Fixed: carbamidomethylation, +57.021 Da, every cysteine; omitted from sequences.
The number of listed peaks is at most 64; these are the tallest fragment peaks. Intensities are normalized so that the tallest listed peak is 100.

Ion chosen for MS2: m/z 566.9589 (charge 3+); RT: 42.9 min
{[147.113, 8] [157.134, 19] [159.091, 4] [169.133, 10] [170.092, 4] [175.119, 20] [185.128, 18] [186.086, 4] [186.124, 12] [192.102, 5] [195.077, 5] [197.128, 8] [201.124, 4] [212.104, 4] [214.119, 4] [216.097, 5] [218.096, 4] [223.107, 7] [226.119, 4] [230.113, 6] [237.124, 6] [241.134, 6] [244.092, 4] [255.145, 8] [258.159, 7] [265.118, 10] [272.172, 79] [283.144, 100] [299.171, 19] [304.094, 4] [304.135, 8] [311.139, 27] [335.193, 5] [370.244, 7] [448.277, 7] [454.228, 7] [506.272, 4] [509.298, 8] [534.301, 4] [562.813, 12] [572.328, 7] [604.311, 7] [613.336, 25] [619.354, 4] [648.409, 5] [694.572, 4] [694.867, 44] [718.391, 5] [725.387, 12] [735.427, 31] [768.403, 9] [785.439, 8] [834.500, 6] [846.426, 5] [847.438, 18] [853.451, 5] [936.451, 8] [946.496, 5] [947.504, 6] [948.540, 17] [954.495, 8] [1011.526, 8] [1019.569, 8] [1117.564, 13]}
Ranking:
1. YFYTGVSRPGLGEPR	99%
Formula: C78H115N21O22 | Calculated mass: 1697.8526 Da | Precursor mass error: +1.4 ppm | Backbone bonds with an ion: 8 of 14 | Measured neutral mass: 1697.855 Da | Order not shown by the fragments: V6-R8, P9-E13
Assignments: y1 175.119; int. YT-CO 237.124; y2-NH3 255.145; int. YT 265.118; y2 272.172; a2 283.144; b2 311.139; int. PGLGE 454.228; y10^2 534.301; y11^2 562.813; y12^2 613.336; y13^2 694.867; y7 725.387; y14^2 768.403

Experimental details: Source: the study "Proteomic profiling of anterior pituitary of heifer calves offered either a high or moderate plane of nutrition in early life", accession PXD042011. Sample source (organism): Bos taurus. Cleaved with trypsin. Fragmentation by HCD; spectra measured on Q Exactive HF.